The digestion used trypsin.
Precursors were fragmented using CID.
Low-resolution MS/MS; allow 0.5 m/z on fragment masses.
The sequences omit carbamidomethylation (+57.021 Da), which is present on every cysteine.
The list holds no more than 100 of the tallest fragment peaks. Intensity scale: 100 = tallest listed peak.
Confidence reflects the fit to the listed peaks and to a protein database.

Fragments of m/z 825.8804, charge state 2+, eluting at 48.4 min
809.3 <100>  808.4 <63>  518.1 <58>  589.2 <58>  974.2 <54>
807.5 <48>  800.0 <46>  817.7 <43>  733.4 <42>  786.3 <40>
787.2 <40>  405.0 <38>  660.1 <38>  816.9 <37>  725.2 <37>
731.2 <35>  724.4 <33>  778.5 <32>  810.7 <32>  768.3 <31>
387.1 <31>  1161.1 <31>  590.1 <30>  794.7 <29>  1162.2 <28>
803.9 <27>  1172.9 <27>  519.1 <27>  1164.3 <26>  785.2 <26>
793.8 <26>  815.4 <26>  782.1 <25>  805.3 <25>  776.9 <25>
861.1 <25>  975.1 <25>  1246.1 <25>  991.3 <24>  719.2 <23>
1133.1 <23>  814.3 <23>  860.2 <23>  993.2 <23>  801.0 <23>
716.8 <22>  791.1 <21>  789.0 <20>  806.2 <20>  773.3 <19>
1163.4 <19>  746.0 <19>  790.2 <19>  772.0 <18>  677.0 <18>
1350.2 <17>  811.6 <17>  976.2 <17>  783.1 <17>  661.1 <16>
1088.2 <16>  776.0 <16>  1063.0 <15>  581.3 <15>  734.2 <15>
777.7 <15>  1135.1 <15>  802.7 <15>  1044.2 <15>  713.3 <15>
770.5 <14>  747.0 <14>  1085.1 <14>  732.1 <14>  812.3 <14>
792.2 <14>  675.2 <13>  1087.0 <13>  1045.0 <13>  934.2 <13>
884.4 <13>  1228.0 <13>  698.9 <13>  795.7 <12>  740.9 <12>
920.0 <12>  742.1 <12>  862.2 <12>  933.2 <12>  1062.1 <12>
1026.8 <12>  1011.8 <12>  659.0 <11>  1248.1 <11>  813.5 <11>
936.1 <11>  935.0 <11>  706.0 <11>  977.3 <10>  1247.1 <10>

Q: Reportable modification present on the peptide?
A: Yes, the peptide carries oxidation on M5.

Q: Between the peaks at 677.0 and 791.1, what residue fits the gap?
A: The gap is 114.1, which matches asparagine (N), residue mass 114.0.

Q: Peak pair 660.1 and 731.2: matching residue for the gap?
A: Gap 71.1: alanine (A), residue mass 71.0.

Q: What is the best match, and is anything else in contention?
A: DSVDM(+15.99)LNEAAALEEK, secure, 99%

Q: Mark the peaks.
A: {"405.0": "y3", "518.1": "y4", "519.1": "y4 iso1", "589.2": "y5", "590.1": "y5 iso1", "659.0": "b6-18", "660.1": "y6", "661.1": "y6 iso1", "675.2": "y12^2", "677.0": "b6", "725.2": "y13^2", "731.2": "y7", "732.1": "y7 iso1", "768.3": "y14^2", "791.1": "b7", "792.2": "b7 iso1", "816.9": "precursor-18^2", "817.7": "precursor-17^2", "860.2": "y8", "974.2": "y9", "975.1": "y9 iso1"}

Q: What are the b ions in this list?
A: b6 and b7.

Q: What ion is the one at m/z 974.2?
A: m/z 974.2 is y9: the last 9 residues (NEAAALEEK), charge 1+.